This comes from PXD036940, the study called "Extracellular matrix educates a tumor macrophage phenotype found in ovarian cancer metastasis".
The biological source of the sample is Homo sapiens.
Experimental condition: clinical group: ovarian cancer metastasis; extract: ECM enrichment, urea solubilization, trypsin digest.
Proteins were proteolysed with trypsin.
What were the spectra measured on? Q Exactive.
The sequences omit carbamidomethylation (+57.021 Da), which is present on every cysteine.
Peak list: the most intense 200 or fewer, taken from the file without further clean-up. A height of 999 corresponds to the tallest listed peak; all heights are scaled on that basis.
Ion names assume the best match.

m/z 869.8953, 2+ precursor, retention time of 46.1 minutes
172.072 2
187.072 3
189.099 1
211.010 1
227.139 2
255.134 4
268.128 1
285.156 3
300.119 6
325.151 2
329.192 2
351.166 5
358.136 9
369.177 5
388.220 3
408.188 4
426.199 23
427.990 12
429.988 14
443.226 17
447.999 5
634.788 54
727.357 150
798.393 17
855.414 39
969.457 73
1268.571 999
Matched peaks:
  329.192 y3+ +GPR
  727.357 y7+
  798.393 y8+ +A
  855.414 y9+ +G
  969.457 y10+ +N
  1268.571 y13+ +P[+15.9949]GE
  634.788 y13++
  187.072 b2+ +GE
  358.136 b4+ +NG
  172.072 NG internal
  227.139 LP[+15.9949] internal
  268.128 P[+15.9949]GP internal
  285.156 NGL internal
  300.119 P[+15.9949]GE internal
Putative peptide: GENGLP[+15.9949]GENGAP[+15.9949]GPMGPR
Confidence in the match: very weak
Other possibilities: none close